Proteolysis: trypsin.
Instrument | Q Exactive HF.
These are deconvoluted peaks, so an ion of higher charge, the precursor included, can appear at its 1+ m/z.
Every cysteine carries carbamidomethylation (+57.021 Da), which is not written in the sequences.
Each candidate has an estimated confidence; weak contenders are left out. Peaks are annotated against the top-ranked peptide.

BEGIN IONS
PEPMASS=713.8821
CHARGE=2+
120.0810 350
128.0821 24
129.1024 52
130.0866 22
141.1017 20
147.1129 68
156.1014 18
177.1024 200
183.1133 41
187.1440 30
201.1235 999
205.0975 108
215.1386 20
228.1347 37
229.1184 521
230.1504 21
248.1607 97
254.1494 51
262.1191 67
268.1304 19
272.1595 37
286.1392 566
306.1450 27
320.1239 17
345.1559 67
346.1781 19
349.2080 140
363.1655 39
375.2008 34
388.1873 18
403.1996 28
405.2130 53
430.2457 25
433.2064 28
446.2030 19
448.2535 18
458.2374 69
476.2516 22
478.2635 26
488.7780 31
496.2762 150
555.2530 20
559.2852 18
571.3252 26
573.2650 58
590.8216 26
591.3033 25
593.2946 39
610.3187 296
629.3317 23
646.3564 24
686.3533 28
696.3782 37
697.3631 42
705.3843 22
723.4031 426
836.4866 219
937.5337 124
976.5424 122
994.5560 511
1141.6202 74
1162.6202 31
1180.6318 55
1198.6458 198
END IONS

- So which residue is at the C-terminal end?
  Lysine [K].

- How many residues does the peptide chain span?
  13 residues.

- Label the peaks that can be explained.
  y1 +K 147.1129, y2 +T 248.1607, y3 +T 349.2080, y4 +F 496.2762, y5 +N 610.3187, y6 +L 723.4031, y7 +I 836.4866, y8 +T 937.5337, y9 +G 994.5560, y10 +F 1141.6202, y11 +G 1198.6458, b2 +DL 229.1184, b3 +G 286.1392, b4 +F 433.2064, y1-H2O 129.1024, y1-NH3 130.0866, y2-H2O 230.1504, y4-H2O 478.2635, y5-NH3 593.2946, y9-H2O 976.5424, y9-H2O(2+) 488.7780, y11-H2O 1180.6318, y11-H2O(2+) 590.8216, b3-H2O 268.1304, b6-H2O 573.2650, b7-H2O 686.3533, a2 201.1235, a4 405.2130, internal GF-CO 177.1024, internal TI-CO 187.1440, internal GF 205.0975, internal TI 215.1386, internal LN 228.1347, internal GTI-H2O 254.1494, internal NF 262.1191, internal GTI 272.1595, internal FGT 306.1450, internal NFT-H2O 345.1559, internal NFT 363.1655, internal LNF 375.2008, internal LNFT 476.2516, immonium F 120.0810

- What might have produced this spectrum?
  DLGFGTILNFTTK
Est. probability: 0.99

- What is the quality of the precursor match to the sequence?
  Since the calculated m/z is 713.8825, the error works out to -0.5 ppm.

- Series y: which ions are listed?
  y1, y2, y3, y4, y5, y6, y7, y8, y9, y10 and y11.

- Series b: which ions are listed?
  b2, b3 and b4.

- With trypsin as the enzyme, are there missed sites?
  Zero missed sites.